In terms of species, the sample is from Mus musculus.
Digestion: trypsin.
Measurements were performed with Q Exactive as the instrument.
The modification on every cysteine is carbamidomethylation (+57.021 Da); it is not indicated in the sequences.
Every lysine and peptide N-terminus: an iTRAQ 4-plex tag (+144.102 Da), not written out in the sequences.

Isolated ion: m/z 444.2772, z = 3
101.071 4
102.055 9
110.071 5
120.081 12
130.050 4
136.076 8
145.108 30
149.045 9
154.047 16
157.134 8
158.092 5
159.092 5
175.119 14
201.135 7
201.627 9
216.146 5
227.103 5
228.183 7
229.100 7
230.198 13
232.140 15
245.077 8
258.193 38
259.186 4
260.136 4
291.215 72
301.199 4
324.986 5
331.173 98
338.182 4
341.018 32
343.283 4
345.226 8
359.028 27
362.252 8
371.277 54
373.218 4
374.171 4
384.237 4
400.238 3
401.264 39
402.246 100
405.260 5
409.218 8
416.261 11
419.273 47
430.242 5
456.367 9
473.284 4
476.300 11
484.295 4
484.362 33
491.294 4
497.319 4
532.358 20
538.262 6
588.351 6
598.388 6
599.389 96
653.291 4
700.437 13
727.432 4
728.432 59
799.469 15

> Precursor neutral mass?
That works out to 1329.810 Da: (m/z − 1.00728) × 3.

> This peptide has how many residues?
9 residues long.

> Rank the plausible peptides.
LLIDEAIQK
Assignment confidence: 0.99

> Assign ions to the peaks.
402.246 [y2-NH3], 599.389 [b4], 291.215 [y1], 728.432 [b5], 371.277 [b2], 419.273 [y2], 401.264 [y2-H2O], 258.193 [b1], 484.362 [b3], 145.108 [whole tag], 532.358 [y3], 799.469 [b6], 700.437 [a5], 230.198 [a1], 102.055 [imm(E)], 201.627 [y2-NH3++], 456.367 [a3], 245.077 [int. DE], 101.071 [imm(Q)], 343.283 [a2]

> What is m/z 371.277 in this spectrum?
The ion b2 gives the peak at m/z 371.277; it corresponds to the first 2 residues (LL), charge 1+.

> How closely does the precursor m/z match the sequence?
Compared with the calculated m/z (444.2777), the error amounts to -1.0 ppm.

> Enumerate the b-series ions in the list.
b1, b2, b3, b4, b5 and b6.

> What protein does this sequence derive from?
Serine--tRNA ligase, cytoplasmic (Sars1, P26638), residues 108 to 116.